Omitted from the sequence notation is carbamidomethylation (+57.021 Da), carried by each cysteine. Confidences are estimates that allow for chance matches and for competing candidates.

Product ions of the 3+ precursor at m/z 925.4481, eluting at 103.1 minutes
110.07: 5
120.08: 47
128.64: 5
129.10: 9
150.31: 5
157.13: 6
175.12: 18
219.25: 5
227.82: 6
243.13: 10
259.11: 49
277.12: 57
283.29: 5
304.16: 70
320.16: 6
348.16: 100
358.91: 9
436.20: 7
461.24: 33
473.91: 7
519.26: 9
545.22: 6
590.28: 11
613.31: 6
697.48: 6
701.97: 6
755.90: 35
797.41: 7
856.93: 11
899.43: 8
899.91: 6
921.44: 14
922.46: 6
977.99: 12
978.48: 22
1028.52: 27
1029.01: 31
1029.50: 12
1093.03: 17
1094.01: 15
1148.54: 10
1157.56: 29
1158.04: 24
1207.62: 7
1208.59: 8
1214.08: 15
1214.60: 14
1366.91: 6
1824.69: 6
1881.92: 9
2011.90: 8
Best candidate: (ac)-SFALEETLESDWVAVRPHVFDER
Assignment confidence: 90%
Modified residues: acetylation on the N-terminus; Chemical formula: C125H184N32O40; Theoretical neutral mass: 2773.3348 Da; Error: -4.4 ppm; Backbone bonds with an ion: 13 of 22; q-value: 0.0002; From protein: Junction-mediating and -regulatory protein (JMY, Q8N9B5); Location: 2-24; Observed mass: 2773.322 Da
Assignments: 110.07 imm(H), 120.08 imm(F), 175.12 y1, 243.13 internal-LE, 259.11 b2-H2O, 277.12 b2, 304.16 y2, 320.16 a3, 348.16 b3, 461.24 b4, 519.26 y8-H2O 2+, 590.28 b5, 613.31 y10 2+, 755.90 y12 2+, 856.93 y14 2+, 899.43 y7, 921.44 y15 2+, 977.99 y16 2+, 978.48 b17-NH3 2+, 1028.52 y17 2+, 1093.03 y18 2+, 1148.54 y19-H2O 2+, 1157.56 y19 2+, 1207.62 y10-H2O, 1214.08 y20 2+

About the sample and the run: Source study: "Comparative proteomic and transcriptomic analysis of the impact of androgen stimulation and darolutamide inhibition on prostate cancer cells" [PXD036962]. Origin (species): Homo sapiens. Sample conditions: strain: VCaP; material: prostate cancer cell line. Digest: trypsin. Instrument: Q Exactive Plus, HCD.